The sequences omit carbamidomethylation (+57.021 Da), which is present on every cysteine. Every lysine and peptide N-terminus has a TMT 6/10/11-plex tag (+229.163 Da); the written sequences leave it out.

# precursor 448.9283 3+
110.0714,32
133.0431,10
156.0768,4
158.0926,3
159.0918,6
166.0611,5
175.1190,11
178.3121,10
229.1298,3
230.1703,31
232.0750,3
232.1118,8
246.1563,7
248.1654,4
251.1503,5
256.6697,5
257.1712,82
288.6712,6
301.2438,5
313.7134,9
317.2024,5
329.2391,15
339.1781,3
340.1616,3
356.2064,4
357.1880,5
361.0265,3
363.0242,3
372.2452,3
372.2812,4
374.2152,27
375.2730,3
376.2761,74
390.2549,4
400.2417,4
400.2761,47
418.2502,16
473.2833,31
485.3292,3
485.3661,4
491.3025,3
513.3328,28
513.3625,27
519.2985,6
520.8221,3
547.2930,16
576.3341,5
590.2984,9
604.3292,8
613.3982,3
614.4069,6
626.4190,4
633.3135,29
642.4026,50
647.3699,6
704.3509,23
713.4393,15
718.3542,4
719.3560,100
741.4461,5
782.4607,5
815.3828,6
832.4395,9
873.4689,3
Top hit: STWDIHK
Match confidence: secure, 99%
Lower-ranked matches: none
Molecular formula: C56[13C]8H99N13[15N]2O16 | Calculated mass: 1343.7603 Da | Mass error: +2.0 ppm | Explained intensity: 48% | Bond coverage: 6 of 6 | Neutral mass: 1343.763 Da | Stretches of unproven order: none
Interpreted peaks:
110.0714,32 "Imm-H"
133.0431,10 "unassigned"
156.0768,4 "unassigned"
158.0926,3 "unassigned"
159.0918,6 "Imm-W"
166.0611,5 "unassigned"
175.1190,11 "unassigned"
178.3121,10 "unassigned"
229.1298,3 "unassigned"
230.1703,31 "intact tag"
232.0750,3 "unassigned"
232.1118,8 "unassigned"
246.1563,7 "unassigned"
248.1654,4 "unassigned"
251.1503,5 "int IH"
256.6697,5 "unassigned"
257.1712,82 "y_2^2+"
288.6712,6 "unassigned"
301.2438,5 "unassigned"
313.7134,9 "y_3^2+"
317.2024,5 "b_1"
329.2391,15 "unassigned"
339.1781,3 "unassigned"
340.1616,3 "unassigned"
356.2064,4 "unassigned"
357.1880,5 "unassigned"
361.0265,3 "unassigned"
363.0242,3 "unassigned"
372.2452,3 "unassigned"
372.2812,4 "unassigned"
374.2152,27 "unassigned"
375.2730,3 "unassigned"
376.2761,74 "y_1"
390.2549,4 "a_2"
400.2417,4 "b_2-H2O"
400.2761,47 "unassigned"
418.2502,16 "b_2"
473.2833,31 "unassigned"
485.3292,3 "unassigned"
485.3661,4 "unassigned"
491.3025,3 "unassigned"
513.3328,28 "y_2"
513.3625,27 "unassigned"
519.2985,6 "unassigned"
520.8221,3 "unassigned"
547.2930,16 "unassigned"
576.3341,5 "a_3"
590.2984,9 "unassigned"
604.3292,8 "b_3"
613.3982,3 "unassigned"
614.4069,6 "unassigned"
626.4190,4 "y_3"
633.3135,29 "unassigned"
642.4026,50 "unassigned"
647.3699,6 "unassigned"
704.3509,23 "unassigned"
713.4393,15 "unassigned"
718.3542,4 "unassigned"
719.3560,100 "b_4"
741.4461,5 "y_4"
782.4607,5 "unassigned"
815.3828,6 "unassigned"
832.4395,9 "b_5"
873.4689,3 "unassigned"
Further peaks fit a co-eluting peptide: VALEACVQAR [z=3] - 175.1190 -> y_1; 246.1563 -> y_2; 374.2152 -> y_3; 400.2761 -> b_2; 473.2833 -> y_4; 513.3625 -> b_3; 633.3135 -> y_5; 642.4026 -> b_4; 704.3509 -> y_6; 713.4393 -> b_5; 873.4689 -> b_6

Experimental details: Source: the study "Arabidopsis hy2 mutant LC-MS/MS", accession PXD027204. Sample: Arabidopsis thaliana. Sample details: strain: Col-4; material: seedlings; genotype: wild type; medium: half-strength Murashige and Skoog, 1% sucrose, agar; fraction: 5. The digest was prepared with trypsin. Instrument: Orbitrap Fusion Lumos; fragmentation: HCD.